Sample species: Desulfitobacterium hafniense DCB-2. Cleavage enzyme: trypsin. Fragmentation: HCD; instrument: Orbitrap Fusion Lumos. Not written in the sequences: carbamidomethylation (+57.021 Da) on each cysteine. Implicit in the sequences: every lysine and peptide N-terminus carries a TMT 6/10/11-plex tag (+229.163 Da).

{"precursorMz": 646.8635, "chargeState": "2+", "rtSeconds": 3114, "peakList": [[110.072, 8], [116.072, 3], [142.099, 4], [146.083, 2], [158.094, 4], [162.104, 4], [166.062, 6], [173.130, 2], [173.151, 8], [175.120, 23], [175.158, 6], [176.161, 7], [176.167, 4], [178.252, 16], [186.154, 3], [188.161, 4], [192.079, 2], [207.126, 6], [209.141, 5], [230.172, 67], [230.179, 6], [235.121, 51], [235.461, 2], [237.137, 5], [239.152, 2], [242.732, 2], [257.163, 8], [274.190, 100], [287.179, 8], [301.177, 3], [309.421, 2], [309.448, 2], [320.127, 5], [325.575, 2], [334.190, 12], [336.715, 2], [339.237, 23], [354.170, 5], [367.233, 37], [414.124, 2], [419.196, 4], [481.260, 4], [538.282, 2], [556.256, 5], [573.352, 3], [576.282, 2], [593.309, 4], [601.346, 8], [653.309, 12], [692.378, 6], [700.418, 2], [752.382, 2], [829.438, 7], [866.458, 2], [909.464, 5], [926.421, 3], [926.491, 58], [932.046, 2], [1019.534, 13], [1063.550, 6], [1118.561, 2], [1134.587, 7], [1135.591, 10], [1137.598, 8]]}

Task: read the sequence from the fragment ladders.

Converting the precursor at m/z 646.8635 (2+) to neutral mass gives 1291.712 Da.

Stepping through the y ions from the C-terminus, beginning from water plus a proton (19.018):
y1 175.120: +156.102 = R
y2 274.190: +99.070 = V
y? 593.309: +319.119 = an unread stretch
y? 692.378: +99.069 = V
y? 829.438: +137.060 = H
y? 926.491: +97.053 = P
From the last y ion to the intact peptide (MH+): 366.23 = H with the terminal +229.16

b-ion ladder, read starting at the N-terminus, from a single proton (1.007):
b1 367.233: +366.226 = H with the terminal +229.16
b3 601.346: +234.113 = perhaps A + Y, or F + S, or H + P (order unknown)
b4 700.418: +99.072 = V
b? 1019.534: +319.116 = an unread stretch
Beyond the last b ion, up to the whole peptide (MH+, less water): 255.18 = perhaps R + V (order unknown)

Combined: HPHV{319.116}VR. These steps give only the mass of each gap.

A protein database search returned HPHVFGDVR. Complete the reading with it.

The gap of 319.116 is FGD, calculated 319.117.
The peptide's calculated mass is 1291.699 Da.

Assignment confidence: almost certain
Marked peaks: Imm-H (110.072), y1-NH3 (158.094), y1 (175.120), int PH-CO (207.126), int HV-CO (209.141), cleaved tag (230.172), int PH (235.121), int HV (237.137), y2-NH3 (257.163), y2 (274.190), int FGD (320.127), int PHV (334.190), a1 (339.237), b1 (367.233), int VFGD (419.196), int PHVF (481.260), int PHVFG (538.282), a3 (573.352), y5-NH3 (576.282), y5 (593.309), b3 (601.346), int PHVFGD (653.309), y6 (692.378), b4 (700.418), y7 (829.438), y8-NH3 (909.464), y8 (926.491), b7 (1019.534)